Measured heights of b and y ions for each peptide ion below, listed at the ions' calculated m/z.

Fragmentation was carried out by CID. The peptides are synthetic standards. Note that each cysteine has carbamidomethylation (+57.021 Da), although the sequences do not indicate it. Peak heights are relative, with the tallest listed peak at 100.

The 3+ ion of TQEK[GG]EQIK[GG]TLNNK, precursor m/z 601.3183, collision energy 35
230.114, 31 b2
244.645, 3 y4²⁺
261.156, 8 y2
359.156, 12 b3
365.672, 1 b5²⁺
375.199, 21 y3
416.238, 34 y6²⁺
429.701, 6 b6²⁺
472.780, 38 y7²⁺
486.243, 11 b7²⁺
488.283, 22 y4
536.809, 12 y8²⁺
589.330, 100 y5
601.294, 1 b4
607.312, 2 b8²⁺
657.836, 7 b9²⁺
714.378, 19 b10²⁺
722.399, 51 y10²⁺
730.337, 24 b5
771.400, 7 b11²⁺
786.921, 87 y11²⁺
828.421, 9 b12²⁺
831.468, 45 y6
850.950, 2 y12²⁺
858.395, 14 b6
944.552, 10 y7
971.479, 14 b7
1072.611, 2 y8
1201.654, 1 y9

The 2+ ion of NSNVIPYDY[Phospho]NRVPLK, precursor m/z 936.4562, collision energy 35
316.125, 4 b3
357.250, 6 y3
415.194, 15 b4
456.318, 2 y4
528.278, 11 b5
542.763, 2 y8²⁺
624.295, 2 y9²⁺
625.330, 2 b6
672.821, 21 y10²⁺
708.801, 1 b11²⁺
726.462, 5 y6
729.363, 7 y11²⁺
758.335, 3 b12²⁺
778.897, 4 y12²⁺
788.394, 2 b7
806.861, 5 b13²⁺
835.919, 12 y13²⁺
863.403, 9 b14²⁺
879.435, 8 y14²⁺
903.421, 4 b8
969.492, 6 y7
1084.519, 7 y8
1146.450, 2 b9
1247.582, 10 y9
1344.635, 100 y10
1416.594, 2 b11
1457.719, 10 y11
1515.663, 9 b12
1556.787, 2 y12
1725.800, 1 b14

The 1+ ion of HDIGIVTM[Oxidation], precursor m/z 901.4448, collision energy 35
253.093, 2 b2
267.101, 4 y2
366.169, 11 y3
423.199, 10 b4
536.275, 58 y5
635.351, 100 b6
649.359, 18 y6
736.399, 53 b7
764.386, 5 y7

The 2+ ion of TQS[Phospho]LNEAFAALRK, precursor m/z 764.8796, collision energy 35
230.114, 10 b2
303.214, 19 y2
388.742, 2 y7²⁺
397.112, 8 b3
416.298, 30 y3
453.264, 3 y8²⁺
487.335, 49 y4
510.196, 6 b4
558.372, 69 y5
566.827, 38 y10²⁺
624.239, 9 b5
650.326, 100 y11²⁺
691.827, 17 b12²⁺
705.441, 62 y6
714.356, 4 y12²⁺
753.281, 9 b6
776.478, 67 y7
824.319, 5 b7
905.520, 36 y8
971.387, 3 b8
1019.563, 68 y9
1042.424, 4 b9
1113.461, 4 b10
1132.647, 70 y10
1226.545, 3 b11
1299.646, 16 y11
1382.646, 9 b12

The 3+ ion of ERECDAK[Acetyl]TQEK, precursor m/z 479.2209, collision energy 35
147.113, 5 y1
253.134, 7 y4²⁺
276.155, 11 y2
286.151, 3 b2
288.116, 2 b4²⁺
338.187, 22 y5²⁺
345.629, 5 b5²⁺
373.706, 26 y6²⁺
381.148, 33 b6²⁺
404.214, 14 y3
415.194, 3 b3
431.219, 9 y7²⁺
466.201, 74 b7²⁺
505.262, 100 y4
511.235, 2 y8²⁺
516.724, 10 b8²⁺
575.224, 3 b4
580.754, 14 b9²⁺
645.275, 24 b10²⁺
653.806, 3 y10²⁺
675.367, 59 y5
690.251, 16 b5
746.404, 4 y6
761.288, 10 b6
861.431, 2 y7
931.394, 3 b7

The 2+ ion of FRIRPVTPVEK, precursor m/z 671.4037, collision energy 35
276.155, 9 y2
304.177, 8 b2
375.224, 2 y3
385.245, 4 b6²⁺
417.261, 3 b3
435.769, 6 b7²⁺
463.277, 2 y8²⁺
472.277, 26 y4
484.295, 3 b8²⁺
519.819, 11 y9²⁺
533.830, 42 b9²⁺
573.324, 24 y5
598.351, 100 b10²⁺
769.445, 26 y7
870.531, 4 b7
925.547, 4 y8
1038.631, 18 y9
1066.652, 7 b9
1194.732, 3 y10
1195.695, 6 b10

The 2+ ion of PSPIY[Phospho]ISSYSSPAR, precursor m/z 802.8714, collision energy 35
343.209, 3 y3
395.229, 1 b4
430.241, 5 y4
517.273, 10 y5
638.259, 7 b5
680.336, 6 y6
710.829, 100 y12²⁺
751.343, 7 b6
754.345, 5 y13²⁺
767.368, 7 y7
838.375, 3 b7
854.400, 15 y8
925.407, 1 b8
967.484, 11 y9
1088.470, 3 b9
1175.502, 2 b10
1210.514, 9 y10
1323.598, 1 y11
1420.651, 3 y12

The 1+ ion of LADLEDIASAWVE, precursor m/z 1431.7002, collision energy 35
542.282, 4 b5
657.309, 5 b6
662.314, 2 y6
770.393, 9 b7
841.430, 19 b8
928.462, 9 b9
999.499, 45 b10
1132.552, 2 y10
1185.579, 100 b11
1284.647, 90 b12

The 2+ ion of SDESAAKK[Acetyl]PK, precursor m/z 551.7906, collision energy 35
203.066, 6 b2
244.166, 13 y2
307.205, 1 y5²⁺
332.109, 5 b3
342.724, 3 y6²⁺
386.240, 15 y7²⁺
414.271, 15 y3
419.141, 3 b4
430.211, 2 b8²⁺
450.761, 53 y8²⁺
478.738, 1 b9²⁺
490.178, 4 b5
508.275, 5 y9²⁺
542.366, 100 y4
561.215, 3 b6
613.403, 20 y5
684.440, 15 y6
689.310, 4 b7
771.472, 14 y7
859.416, 23 b8
900.515, 5 y8
956.468, 4 b9

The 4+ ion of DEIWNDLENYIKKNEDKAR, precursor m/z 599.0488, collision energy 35
245.077, 8 b2
358.161, 3 b3
540.962, 2 y13³⁺
544.240, 1 b4
579.304, 3 y14³⁺
617.318, 21 y15³⁺
673.981, 6 b16³⁺
679.345, 100 y16³⁺
717.039, 79 y17³⁺

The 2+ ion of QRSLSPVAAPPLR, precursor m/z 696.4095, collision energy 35
285.167, 22 b2
288.203, 1 y2
372.199, 5 b3
385.256, 4 y3
410.756, 4 y8²⁺
420.240, 3 b8²⁺
455.759, 4 b9²⁺
482.309, 64 y4
485.283, 10 b4
504.285, 4 b10²⁺
510.814, 4 y10²⁺
553.346, 23 y5
554.330, 25 y11²⁺
572.315, 14 b5
609.354, 8 b12²⁺
624.383, 23 y6
632.380, 21 y12²⁺
669.368, 3 b6
723.451, 5 y7
768.436, 10 b7
820.504, 71 y8
839.473, 18 b8
907.536, 36 y9
910.510, 100 b9
1007.563, 3 b10
1020.620, 29 y10
1107.652, 93 y11
1217.700, 41 b12
1263.753, 1 y12

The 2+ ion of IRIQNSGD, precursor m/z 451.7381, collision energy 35
134.045, 12 y1
191.066, 34 y2
270.192, 48 b2
278.098, 30 y3
356.709, 18 b6²⁺
383.277, 15 b3
385.219, 48 b7²⁺
392.141, 57 y4
511.335, 100 b4
520.200, 9 y5
625.378, 57 b5
633.284, 55 y6
712.410, 61 b6
769.432, 43 b7
789.385, 3 y7

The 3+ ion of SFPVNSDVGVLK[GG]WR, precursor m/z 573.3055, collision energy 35
235.108, 10 b2
361.198, 3 y2
486.293, 2 y7²⁺
545.272, 2 b5
603.336, 3 y3
644.344, 3 y10²⁺
693.878, 3 y11²⁺
716.420, 2 y4
742.404, 100 y12²⁺

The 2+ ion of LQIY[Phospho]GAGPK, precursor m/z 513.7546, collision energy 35
242.150, 36 b2
301.187, 2 y3
355.234, 7 b3
393.183, 2 y7²⁺
429.246, 5 y5
457.213, 11 y8²⁺
598.264, 3 b4
672.275, 31 y6
726.322, 1 b6
785.359, 100 y7